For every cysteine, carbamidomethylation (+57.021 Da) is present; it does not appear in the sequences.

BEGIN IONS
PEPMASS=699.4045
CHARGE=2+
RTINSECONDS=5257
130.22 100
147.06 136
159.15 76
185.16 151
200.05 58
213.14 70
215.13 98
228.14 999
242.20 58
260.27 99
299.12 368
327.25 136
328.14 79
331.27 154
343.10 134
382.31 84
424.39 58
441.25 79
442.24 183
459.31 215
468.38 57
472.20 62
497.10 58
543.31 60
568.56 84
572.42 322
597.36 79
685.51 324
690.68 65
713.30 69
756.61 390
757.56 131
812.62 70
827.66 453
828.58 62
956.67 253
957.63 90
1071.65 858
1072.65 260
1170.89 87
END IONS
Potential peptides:
1. GGLVDEAALLQALK: high
Calculated mass: 1396.7926 Da | Share of listed intensity explained: 79% | Backbone bonds with an ion: 11 of 13 | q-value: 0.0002 | Residues the ladder does not order: G1-L3
Peak assignments: y1-NH3 130.22; y1 147.06; a3 200.05; b3 228.14; y2-H2O 242.20; y2 260.27; b4 327.25; y3 331.27; b5-H2O 424.39; y4-H2O 441.25; b5 442.24; y4 459.31; a6 543.31; y5 572.42; y6 685.51; prec-H2O 2+ 690.68; b8 713.30; y7 756.61; y7 iso1 757.56; y8 827.66; y8 iso1 828.58; y9 956.67; y9 iso1 957.63; y10 1071.65; y10 iso1 1072.65; y11 1170.89

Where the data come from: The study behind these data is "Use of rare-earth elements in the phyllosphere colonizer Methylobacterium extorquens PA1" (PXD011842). Sample from Methylorubrum extorquens PA1. Sample conditions: strain: PA1; material: bacterial cells. Proteins were digested with trypsin. MS/MS on Orbitrap Fusion, fragmentation by HCD. Expect fragment mass errors of up to 0.5 m/z.